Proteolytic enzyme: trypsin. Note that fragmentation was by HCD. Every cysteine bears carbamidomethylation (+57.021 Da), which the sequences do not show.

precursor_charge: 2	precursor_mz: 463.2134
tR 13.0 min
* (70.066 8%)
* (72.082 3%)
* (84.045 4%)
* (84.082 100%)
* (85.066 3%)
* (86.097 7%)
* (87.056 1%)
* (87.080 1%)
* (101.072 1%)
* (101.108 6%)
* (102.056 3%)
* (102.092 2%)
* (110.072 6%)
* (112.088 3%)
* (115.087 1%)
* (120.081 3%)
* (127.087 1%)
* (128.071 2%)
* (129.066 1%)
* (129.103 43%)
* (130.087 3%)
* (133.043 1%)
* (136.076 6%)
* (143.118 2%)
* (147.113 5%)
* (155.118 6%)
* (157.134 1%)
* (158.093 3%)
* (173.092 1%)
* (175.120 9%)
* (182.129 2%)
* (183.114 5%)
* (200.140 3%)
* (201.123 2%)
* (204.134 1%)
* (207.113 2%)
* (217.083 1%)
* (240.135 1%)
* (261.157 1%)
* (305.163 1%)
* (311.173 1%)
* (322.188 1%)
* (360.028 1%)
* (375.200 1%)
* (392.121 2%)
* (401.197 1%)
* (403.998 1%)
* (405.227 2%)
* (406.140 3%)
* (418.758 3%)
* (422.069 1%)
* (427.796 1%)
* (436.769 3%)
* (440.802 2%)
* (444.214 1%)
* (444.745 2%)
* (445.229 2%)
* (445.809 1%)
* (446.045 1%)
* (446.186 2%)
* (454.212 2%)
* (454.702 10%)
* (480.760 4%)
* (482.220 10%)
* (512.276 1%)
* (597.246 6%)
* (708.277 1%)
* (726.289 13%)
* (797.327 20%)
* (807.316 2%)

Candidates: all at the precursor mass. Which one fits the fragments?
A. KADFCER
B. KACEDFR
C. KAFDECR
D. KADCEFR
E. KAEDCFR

Select E (KAEDCFR).

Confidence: almost certain
Matched peaks:
ion	m/z
y1	175.120
y2	322.188
y3	482.220
y4	597.246
y5	726.289
y6	797.327
b2	200.140
b4	444.214
y1-NH3	158.093
y2-NH3	305.163
y5-H2O	708.277
b2-H2O	182.129
b2-NH3	183.114
b3-H2O	311.173
a1	101.108
precursor-H2O²⁺	454.212
precursor-NH3²⁺	454.702
imm(E-H2O)	84.045
imm(K-NH3)	84.082
imm(E)	102.056
imm(R-NH3)	112.088
imm(F)	120.081
imm(C(cam))	133.043